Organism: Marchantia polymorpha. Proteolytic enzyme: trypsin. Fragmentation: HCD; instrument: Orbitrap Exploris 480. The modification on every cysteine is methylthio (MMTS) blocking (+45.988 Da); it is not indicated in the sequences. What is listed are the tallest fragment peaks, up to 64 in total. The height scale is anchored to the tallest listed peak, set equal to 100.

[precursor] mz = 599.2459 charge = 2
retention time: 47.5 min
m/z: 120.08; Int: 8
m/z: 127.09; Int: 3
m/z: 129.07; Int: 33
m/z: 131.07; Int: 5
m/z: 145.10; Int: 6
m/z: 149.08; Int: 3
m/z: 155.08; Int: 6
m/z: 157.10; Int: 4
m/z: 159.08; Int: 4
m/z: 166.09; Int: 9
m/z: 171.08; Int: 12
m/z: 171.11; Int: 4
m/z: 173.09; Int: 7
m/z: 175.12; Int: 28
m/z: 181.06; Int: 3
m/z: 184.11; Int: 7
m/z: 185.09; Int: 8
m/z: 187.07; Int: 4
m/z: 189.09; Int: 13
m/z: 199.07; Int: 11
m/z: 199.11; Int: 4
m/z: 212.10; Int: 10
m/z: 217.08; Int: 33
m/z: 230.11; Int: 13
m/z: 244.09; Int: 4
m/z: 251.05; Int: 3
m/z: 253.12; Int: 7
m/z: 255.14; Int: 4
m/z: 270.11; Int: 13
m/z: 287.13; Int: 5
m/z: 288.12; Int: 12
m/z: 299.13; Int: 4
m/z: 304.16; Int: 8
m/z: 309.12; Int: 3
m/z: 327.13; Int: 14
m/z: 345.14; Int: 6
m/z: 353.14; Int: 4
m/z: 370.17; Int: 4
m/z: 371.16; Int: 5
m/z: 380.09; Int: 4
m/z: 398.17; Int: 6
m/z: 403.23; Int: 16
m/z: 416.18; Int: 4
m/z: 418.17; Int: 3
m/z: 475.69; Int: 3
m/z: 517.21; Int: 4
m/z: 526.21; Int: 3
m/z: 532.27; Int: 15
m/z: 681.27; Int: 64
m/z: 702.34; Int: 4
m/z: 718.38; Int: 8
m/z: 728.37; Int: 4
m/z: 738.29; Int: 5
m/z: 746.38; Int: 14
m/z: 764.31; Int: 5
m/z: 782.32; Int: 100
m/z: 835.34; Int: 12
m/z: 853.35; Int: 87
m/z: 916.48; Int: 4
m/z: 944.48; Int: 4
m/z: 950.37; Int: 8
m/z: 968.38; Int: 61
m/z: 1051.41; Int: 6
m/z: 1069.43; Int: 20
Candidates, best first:
  GATDATCEVER: near certain, 99%
Modified residues: only the fixed ones | Formula: C45H76N14O20S2 | Theoretical neutral mass: 1196.4802 Da | Mass error: -2.4 ppm | Backbone bonds with an ion: 9 of 10
Explained peaks:
  175.12 y1 +R
  304.16 y2 +E
  403.23 y3 +V
  532.27 y4 +E
  681.27 y5 +C
  782.32 y6 +T
  853.35 y7 +A
  968.38 y8 +D
  1069.43 y9 +T
  129.07 b2 +GA
  230.11 b3 +T
  345.14 b4 +D
  416.18 b5 +A
  287.13 y2-NH3
  764.31 y6-H2O
  835.34 y7-H2O
  418.17 y7-H2O++
  950.37 y8-H2O
  475.69 y8-H2O++
  1051.41 y9-H2O
  526.21 y9-H2O++
  212.10 b3-H2O
  327.13 b4-H2O
  398.17 b5-H2O
  145.10 internal AT-CO
  155.08 internal AT-H2O
  159.08 internal DA-CO
  173.09 internal AT
  187.07 internal DA
  189.09 internal TD-CO
  199.07 internal TD-H2O
  217.08 internal TD
  251.05 internal TC
  270.11 internal ATD-H2O
  288.12 internal ATD
  380.09 internal TCE